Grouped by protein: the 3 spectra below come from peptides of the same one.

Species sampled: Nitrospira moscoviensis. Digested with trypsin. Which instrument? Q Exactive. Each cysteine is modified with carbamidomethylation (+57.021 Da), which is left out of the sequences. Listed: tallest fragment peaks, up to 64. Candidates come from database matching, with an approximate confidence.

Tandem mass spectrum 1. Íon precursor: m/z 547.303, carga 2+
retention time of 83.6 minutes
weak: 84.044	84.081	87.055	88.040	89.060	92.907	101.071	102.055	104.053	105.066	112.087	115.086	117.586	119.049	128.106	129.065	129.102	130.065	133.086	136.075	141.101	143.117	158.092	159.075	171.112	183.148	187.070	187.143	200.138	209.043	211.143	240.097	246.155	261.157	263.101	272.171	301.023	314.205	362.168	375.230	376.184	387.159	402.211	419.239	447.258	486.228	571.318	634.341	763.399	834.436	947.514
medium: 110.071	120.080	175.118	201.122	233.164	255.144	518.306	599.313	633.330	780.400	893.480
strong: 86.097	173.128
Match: SIIFDVFPR
Match confidence: high
Fragment annotation:
  86.097 imm. L/I
  88.040 imm. D
  112.087 imm. R-NH3
  120.080 imm. F
  158.092 y1-NH3
  173.128 a2
  175.118 y1
  201.122 b2
  233.164 IF-CO internal
  255.144 y2-NH3
  261.157 IF internal
  263.101 FD internal
  272.171 y2
  314.205 b3
  362.168 FDV internal
  376.184 IFD internal
  402.211 y3-NH3
  419.239 y3
  518.306 y4
  633.330 y5
  780.400 y6
  893.480 y7

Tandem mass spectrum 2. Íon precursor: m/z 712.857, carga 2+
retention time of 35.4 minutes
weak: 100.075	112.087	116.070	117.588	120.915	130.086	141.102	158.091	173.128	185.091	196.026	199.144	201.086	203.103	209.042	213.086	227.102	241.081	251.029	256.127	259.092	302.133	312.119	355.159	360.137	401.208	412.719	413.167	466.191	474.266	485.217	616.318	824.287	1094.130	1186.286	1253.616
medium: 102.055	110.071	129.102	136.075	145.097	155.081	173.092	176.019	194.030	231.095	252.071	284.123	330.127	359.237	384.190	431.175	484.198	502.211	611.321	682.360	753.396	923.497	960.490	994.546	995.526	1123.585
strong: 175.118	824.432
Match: ATEEAVAAAHDALR
Match confidence: high
Fragment annotation:
  102.055 imm. E
  110.071 imm. H
  112.087 imm. R-NH3
  145.097 a2
  155.081 b2-H2O
  158.091 y1-NH3
  173.092 b2
  175.118 y1
  201.086 EA internal
  203.103 TE-CO internal
  213.086 TE-H2O internal
  231.095 TE internal
  241.081 EE-H2O internal
  259.092 EE internal
  284.123 b3-H2O
  302.133 b3
  312.119 EEA-H2O internal
  330.127 EEA internal
  359.237 y3
  360.137 TEE internal
  412.719 y8^2+
  413.167 b4-H2O
  431.175 b4
  474.266 y4
  484.198 b5-H2O
  502.211 b5
  611.321 y5
  682.360 y6
  753.396 y7
  824.432 y8
  923.497 y9
  994.546 y10
  1123.585 y11

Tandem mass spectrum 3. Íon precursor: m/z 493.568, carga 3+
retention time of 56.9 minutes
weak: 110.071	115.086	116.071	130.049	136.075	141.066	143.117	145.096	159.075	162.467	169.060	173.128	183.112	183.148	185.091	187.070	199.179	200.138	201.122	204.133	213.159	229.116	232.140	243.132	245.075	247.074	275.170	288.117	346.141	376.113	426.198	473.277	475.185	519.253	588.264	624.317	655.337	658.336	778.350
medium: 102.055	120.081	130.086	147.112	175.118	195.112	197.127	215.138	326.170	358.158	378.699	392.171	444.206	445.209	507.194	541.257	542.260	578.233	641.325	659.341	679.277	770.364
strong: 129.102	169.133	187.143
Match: IEDMVLVTADGCR
Match confidence: high
Fragment annotation:
  102.055 imm. E
  175.118 y1
  215.138 a2
  243.132 b2
  358.158 b3
  392.171 y3
  507.194 y4
  578.233 y5
  588.264 b5
  679.277 y6
  778.350 y7

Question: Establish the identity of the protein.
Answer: Xaa-Pro aminopeptidase (pepP, A0A0K2GFL6).

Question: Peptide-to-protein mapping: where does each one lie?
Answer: ATEEAVAAAHDALR (153-166), SIIFDVFPR (229-237), IEDMVLVTADGCR (359-371).

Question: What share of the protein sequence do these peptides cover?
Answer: The protein has 383 residues and they cover 36 of them (9%).